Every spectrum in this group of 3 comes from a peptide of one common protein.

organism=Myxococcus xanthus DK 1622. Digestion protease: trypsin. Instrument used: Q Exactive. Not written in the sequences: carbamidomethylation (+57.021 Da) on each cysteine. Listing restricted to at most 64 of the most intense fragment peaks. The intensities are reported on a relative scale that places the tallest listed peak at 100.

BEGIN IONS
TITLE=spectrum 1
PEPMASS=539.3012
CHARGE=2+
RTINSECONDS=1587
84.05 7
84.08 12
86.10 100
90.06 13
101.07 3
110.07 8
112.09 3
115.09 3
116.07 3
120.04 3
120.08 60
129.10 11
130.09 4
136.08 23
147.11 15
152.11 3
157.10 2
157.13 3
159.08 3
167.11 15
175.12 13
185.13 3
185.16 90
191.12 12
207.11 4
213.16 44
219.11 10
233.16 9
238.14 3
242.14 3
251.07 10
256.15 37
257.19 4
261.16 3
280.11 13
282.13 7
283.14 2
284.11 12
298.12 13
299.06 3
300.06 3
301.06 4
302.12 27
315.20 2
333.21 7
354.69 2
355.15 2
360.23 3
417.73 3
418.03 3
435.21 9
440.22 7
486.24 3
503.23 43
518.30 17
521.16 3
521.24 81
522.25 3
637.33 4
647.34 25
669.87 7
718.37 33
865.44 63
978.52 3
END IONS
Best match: VLFAEGQSVK
How sure: confident, 99%
Could also be: none
Peak identities:
m/z 84.05: imm(E-H2O)
m/z 84.08: imm(K-NH3)
m/z 86.10: imm(L/I)
m/z 101.07: imm(Q)
m/z 120.08: imm(F)
m/z 129.10: y1-H2O
m/z 130.09: y1-NH3
m/z 147.11: y1
m/z 185.16: a2
m/z 191.12: internal FA-CO
m/z 213.16: b2
m/z 219.11: internal FA
m/z 233.16: internal LF-CO
m/z 261.16: internal LF
m/z 315.20: y3-H2O
m/z 333.21: y3
m/z 360.23: b3
m/z 518.30: y5
m/z 647.34: y6
m/z 718.37: y7
m/z 865.44: y8
m/z 978.52: y9

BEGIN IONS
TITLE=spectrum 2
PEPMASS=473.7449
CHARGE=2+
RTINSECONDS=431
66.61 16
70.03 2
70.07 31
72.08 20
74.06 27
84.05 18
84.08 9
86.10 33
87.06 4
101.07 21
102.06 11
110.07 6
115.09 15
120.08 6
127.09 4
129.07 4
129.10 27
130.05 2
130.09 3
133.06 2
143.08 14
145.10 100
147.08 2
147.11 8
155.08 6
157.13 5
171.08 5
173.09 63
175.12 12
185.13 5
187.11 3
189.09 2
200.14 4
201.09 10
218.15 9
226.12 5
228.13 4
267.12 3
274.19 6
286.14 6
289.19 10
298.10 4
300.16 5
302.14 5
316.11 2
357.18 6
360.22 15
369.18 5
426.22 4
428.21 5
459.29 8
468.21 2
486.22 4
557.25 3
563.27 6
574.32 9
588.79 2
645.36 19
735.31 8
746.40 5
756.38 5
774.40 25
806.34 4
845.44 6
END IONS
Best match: TAEADVAAAK
How sure: confident, 99%
Could also be: none
Peak identities:
m/z 72.08: imm(V)
m/z 74.06: a1
m/z 84.05: imm(E-H2O)
m/z 84.08: imm(K-NH3)
m/z 102.06: imm(E)
m/z 115.09: internal AA-CO
m/z 129.10: y1-H2O
m/z 130.09: y1-NH3
m/z 143.08: internal AA
m/z 145.10: a2
m/z 147.11: y1
m/z 155.08: b2-H2O
m/z 173.09: b2
m/z 200.14: y2-H2O
m/z 201.09: internal AE
m/z 218.15: y2
m/z 286.14: internal ADV
m/z 289.19: y3
m/z 298.10: internal EAD-H2O
m/z 302.14: b3
m/z 316.11: internal EAD
m/z 357.18: internal ADVA
m/z 360.22: y4
m/z 459.29: y5
m/z 574.32: y6
m/z 645.36: y7
m/z 774.40: y8
m/z 845.44: y9

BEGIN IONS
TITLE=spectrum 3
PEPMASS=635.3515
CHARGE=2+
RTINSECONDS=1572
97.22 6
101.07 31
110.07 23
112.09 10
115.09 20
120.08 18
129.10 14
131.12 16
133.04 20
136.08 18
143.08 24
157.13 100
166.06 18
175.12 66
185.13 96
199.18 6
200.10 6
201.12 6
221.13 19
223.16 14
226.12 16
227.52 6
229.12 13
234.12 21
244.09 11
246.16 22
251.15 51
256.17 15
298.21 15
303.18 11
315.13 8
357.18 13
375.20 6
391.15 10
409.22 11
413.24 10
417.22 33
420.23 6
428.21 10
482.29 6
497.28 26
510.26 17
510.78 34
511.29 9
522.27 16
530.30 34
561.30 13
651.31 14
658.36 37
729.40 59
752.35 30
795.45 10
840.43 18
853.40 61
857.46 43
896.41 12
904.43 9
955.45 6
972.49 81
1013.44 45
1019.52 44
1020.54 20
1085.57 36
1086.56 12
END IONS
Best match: ALLDQAQLNQR
How sure: confident, 99%
Could also be: none
Peak identities:
m/z 101.07: imm(Q)
m/z 112.09: imm(R-NH3)
m/z 157.13: a2
m/z 175.12: y1
m/z 185.13: b2
m/z 200.10: internal QA
m/z 201.12: internal LD-CO
m/z 229.12: internal LD
m/z 244.09: internal DQ
m/z 298.21: b3
m/z 303.18: y2
m/z 413.24: b4
m/z 417.22: y3
m/z 428.21: internal LDQA
m/z 530.30: y4
m/z 658.36: y5
m/z 729.40: y6
m/z 840.43: y7-NH3
m/z 857.46: y7
m/z 955.45: y8-NH3
m/z 972.49: y8
m/z 1085.57: y9
Probable second peptide in the scan: AALCTTEFEAR (2+, m/z 634.80): b2 143.08, y2 246.16, b3 256.17, y3 375.20, y4 522.27, y5 651.31, y6 752.35, y7 853.40, y8 1013.44

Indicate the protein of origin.
Efflux transporter, RND family, MFP subunit (MXAN_3904, Q1D5I9).

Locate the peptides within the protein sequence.
VLFAEGQSVK (84-93), TAEADVAAAK (159-168), ALLDQAQLNQR (169-179).

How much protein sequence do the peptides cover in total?
31 of 395 residues (8%).